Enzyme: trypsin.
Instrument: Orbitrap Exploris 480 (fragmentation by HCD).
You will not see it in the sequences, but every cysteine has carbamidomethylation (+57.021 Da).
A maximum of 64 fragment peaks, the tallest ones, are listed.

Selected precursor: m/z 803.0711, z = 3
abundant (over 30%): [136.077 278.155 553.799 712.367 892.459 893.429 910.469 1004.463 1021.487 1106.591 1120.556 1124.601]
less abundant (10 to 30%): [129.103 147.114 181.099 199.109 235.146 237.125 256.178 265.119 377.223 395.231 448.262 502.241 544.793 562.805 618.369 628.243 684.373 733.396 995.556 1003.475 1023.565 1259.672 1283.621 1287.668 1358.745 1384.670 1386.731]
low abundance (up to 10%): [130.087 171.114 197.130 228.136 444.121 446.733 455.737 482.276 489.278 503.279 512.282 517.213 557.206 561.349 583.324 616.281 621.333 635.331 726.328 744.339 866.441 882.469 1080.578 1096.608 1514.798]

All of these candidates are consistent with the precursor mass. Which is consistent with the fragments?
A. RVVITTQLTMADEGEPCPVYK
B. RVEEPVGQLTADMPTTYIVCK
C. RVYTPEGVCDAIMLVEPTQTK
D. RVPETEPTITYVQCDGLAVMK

It's D: RVPETEPTITYVQCDGLAVMK. b and y ions that find a matching peak: 2 for A, 2 for B, 2 for C and 24 for D.

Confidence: very strong, 99%
What each peak is:
129.103	y1-H2O+
130.087	y1-NH3+
136.077	immonium Y
147.114	y1+
171.114	GL internal
181.099	PT-H2O internal
197.130	VP internal
199.109	PT internal
228.136	VQ internal
237.125	TY-CO internal
256.178	b2+
265.119	TY internal
278.155	y2+
377.223	y3+
446.733	b8-H2O++
448.262	y4+
455.737	b8++
482.276	b4+
502.241	y9-H2O++
503.279	b9-H2O++
512.282	b9++
553.799	b10-H2O++
561.349	y5+
562.805	b10++
583.324	b5+
618.369	y6+
635.331	b11-H2O++
684.373	a6+
712.367	b6+
733.396	y7+
882.469	a8+
892.459	b8-H2O+
893.429	y8+
910.469	b8+
1003.475	y9-H2O+
1004.463	y9-NH3+
1021.487	y9+
1096.608	a10+
1106.591	b10-H2O+
1120.556	y10+
1124.601	b10+
1259.672	a11+
1283.621	y11+
1287.668	b11+
1358.745	a12+
1384.670	y12+
1386.731	b12+
1514.798	b13+